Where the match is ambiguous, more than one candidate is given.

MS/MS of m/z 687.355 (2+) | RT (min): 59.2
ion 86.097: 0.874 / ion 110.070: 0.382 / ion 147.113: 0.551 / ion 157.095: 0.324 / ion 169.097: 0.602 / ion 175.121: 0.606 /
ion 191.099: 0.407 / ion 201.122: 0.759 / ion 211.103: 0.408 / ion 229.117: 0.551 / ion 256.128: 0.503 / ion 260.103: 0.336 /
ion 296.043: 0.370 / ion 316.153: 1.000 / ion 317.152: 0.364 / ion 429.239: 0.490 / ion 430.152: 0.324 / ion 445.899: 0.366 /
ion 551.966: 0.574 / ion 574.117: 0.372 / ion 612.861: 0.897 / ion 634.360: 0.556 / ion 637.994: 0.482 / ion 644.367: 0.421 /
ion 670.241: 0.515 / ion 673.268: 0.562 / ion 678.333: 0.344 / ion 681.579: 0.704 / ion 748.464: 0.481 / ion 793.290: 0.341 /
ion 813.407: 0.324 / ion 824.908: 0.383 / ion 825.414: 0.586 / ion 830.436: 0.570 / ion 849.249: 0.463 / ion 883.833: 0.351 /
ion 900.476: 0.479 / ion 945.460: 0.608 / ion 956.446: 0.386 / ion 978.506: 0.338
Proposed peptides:
- LSN[Deamidated]LDDANEIIR: 50%
- LSNLDDANEIIR via the M+1 peak: 40%
A deamidated peptide is hard to tell from a heavier isotope of the unmodified one.
Annotated peaks for the first candidate: y1 at 175.121, y5 at 644.367, y7 at 830.436, y8 at 945.460, b2 at 201.122, b3 at 316.153, b4 at 429.239, y7-NH3 at 813.407, precursor-H2O^2 at 678.333, immonium L/I at 86.097

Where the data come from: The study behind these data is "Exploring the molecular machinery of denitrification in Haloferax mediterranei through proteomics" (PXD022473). The material is from Haloferax mediterranei ATCC 33500. The sample was digested using trypsin. How were the ions fragmented? By CID.